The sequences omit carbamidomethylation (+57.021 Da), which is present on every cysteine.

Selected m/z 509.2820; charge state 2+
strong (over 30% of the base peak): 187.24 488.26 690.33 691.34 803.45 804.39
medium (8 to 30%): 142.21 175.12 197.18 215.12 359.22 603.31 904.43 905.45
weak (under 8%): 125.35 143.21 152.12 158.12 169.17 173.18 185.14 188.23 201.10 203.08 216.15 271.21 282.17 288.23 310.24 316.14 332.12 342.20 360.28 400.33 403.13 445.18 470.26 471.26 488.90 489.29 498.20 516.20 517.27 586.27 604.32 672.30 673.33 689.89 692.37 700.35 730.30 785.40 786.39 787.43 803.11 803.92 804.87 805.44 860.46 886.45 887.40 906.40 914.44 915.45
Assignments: 175.12 (y1), 187.24 (a2), 197.18 (b2-H2O), 215.12 (b2), 271.21 (y2-NH3), 288.23 (y2), 310.24 (b3-H2O), 342.20 (y3-NH3), 359.22 (y3), 360.28 (y3 isotope), 488.26 (y4), 603.31 (y5), 604.32 (y5 isotope), 672.30 (y6-H2O), 690.33 (y6), 691.34 (y6 isotope), 785.40 (y7-H2O), 803.45 (y7), 886.45 (y8-H2O), 904.43 (y8), 905.45 (y8 isotope)
Ranking:
- LTISDEALR (99%)
Chemical formula: C43H76N12O16
Calculated monoisotopic mass: 1016.5502 Da
Backbone bonds with an ion: 8 of 8
Residues whose order the peaks leave open: none

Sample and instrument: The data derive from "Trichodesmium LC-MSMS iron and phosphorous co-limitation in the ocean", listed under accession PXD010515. organism=Trichodesmium erythraeum IMS101. Peptides were generated by digestion with trypsin. Acquisition instrument: Orbitrap Fusion. The fragment scans are low resolution (about ±0.5 m/z).